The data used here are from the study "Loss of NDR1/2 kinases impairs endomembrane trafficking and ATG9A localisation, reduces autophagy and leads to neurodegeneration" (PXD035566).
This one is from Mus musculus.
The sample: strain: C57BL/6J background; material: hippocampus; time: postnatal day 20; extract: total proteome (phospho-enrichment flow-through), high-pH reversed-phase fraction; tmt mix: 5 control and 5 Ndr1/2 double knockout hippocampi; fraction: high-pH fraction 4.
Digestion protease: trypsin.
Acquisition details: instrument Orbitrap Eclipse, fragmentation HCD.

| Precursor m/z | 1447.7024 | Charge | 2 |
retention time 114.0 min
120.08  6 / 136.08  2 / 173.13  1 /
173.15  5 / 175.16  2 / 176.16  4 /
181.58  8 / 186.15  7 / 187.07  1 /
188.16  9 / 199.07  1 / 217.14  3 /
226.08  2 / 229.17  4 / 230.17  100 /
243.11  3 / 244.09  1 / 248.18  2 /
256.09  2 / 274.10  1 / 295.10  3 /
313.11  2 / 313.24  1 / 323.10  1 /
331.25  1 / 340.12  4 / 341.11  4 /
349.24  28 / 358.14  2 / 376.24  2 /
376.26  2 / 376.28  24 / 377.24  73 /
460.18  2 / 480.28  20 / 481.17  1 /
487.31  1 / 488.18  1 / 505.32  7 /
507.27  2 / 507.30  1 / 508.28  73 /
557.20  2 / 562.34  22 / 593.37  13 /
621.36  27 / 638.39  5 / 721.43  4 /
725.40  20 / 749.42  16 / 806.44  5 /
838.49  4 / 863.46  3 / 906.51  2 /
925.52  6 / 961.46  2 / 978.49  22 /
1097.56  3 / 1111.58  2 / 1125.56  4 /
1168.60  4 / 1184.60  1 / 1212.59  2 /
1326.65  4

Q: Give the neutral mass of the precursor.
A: 2893.390 Da, the result of (m/z minus 1.00728) times 2.

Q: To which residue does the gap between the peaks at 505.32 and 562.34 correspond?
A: Peak-to-peak difference 57.02; matches glycine (G), residue mass 57.02.

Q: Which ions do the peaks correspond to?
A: 376.28 is y1; 505.32 is y2; 562.34 is y3; 725.40 is y4; 838.49 is y5; 925.52 is y6; 1111.58 is y8; 1168.60 is y9; 377.24 is b1; 508.28 is b2; 621.36 is b3; 749.42 is b4; 806.44 is b5; 863.46 is b6; 978.49 is b7; 1125.56 is b8; 1212.59 is b9; 487.31 is y2-H2O; 961.46 is b7-NH3; 349.24 is a1; 480.28 is a2; 593.37 is a3; 721.43 is a4; 1097.56 is a8; 1184.60 is a9; 187.07 is internal GE; 226.08 is internal GGE-H2O; 243.11 is internal NQ; 244.09 is internal GGE; 256.09 is internal GES-H2O; 274.10 is internal GES; 358.14 is internal QGGD; 120.08 is immonium F; 136.08 is immonium Y; 230.17 is whole tag

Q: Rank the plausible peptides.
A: {"[+229.1629]-FMIQGGDFSNQNGTGGESIYGEK[+229.1629]": "confident, 99%"}

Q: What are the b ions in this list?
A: b1, b2, b3, b4, b5, b6, b7, b8 and b9.